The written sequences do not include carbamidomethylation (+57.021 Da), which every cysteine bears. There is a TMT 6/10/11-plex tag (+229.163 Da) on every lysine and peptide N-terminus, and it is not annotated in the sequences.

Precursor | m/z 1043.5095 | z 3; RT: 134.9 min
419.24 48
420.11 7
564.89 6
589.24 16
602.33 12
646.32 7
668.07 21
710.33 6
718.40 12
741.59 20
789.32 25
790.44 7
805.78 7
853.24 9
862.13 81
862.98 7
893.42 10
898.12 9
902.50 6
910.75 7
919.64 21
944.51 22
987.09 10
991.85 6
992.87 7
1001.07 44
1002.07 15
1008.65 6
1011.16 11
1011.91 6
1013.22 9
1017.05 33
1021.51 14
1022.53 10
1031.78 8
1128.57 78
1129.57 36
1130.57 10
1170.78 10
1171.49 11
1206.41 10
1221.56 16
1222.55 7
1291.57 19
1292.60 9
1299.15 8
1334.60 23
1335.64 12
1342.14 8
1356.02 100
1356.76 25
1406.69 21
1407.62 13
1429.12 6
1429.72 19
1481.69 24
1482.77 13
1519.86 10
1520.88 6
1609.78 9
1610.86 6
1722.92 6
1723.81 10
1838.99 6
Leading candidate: DSEM[+15.9949]GQQSLLFQIDYPEIAEGIM[+15.9949]PR
How sure: very high, 99%
Mods: oxidation on M4 and oxidation on M23
Elemental formula: C133[13C]4H215N32[15N]O46S2
Explained intensity: 75%
Protein match: Splicing factor 3A subunit 2 (SF3A2, Q15428)
Protein positions: 124-148
Observed mass: 3127.507 Da
Fragment assignments: 419.24: y3; 420.11: y3 isotope; 564.89: y10++; 589.24: y5; 646.32: y11++; 718.40: y6; 741.59: b11++; 789.32: y7; 790.44: y7 isotope; 862.13: b13++; 893.42: b6; 898.12: y15++; 902.50: y8; 919.64: b14++; 991.85: b15-H2O++; 1001.07: b15++; 1011.16: y17++; 1021.51: b7; 1022.53: b7 isotope; 1128.57: y10; 1129.57: y10 isotope; 1170.78: b18++; 1206.41: b19++; 1221.56: b9; 1222.55: b9 isotope; 1291.57: y11; 1292.60: y11 isotope; 1299.15: b21++; 1334.60: b10; 1335.64: b10 isotope; 1356.02: b22++; 1406.69: y12; 1407.62: y12 isotope; 1429.12: b23++; 1481.69: b11; 1482.77: b11 isotope; 1519.86: y13; 1520.88: y13 isotope; 1609.78: b12; 1610.86: b12 isotope; 1722.92: b13

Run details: organism=Homo sapiens. Sample details: fraction: 5. Protein cleavage by trypsin. Acquisition details: instrument Orbitrap Fusion Lumos, fragmentation CID. The fragment scans are low resolution (about ±0.5 m/z).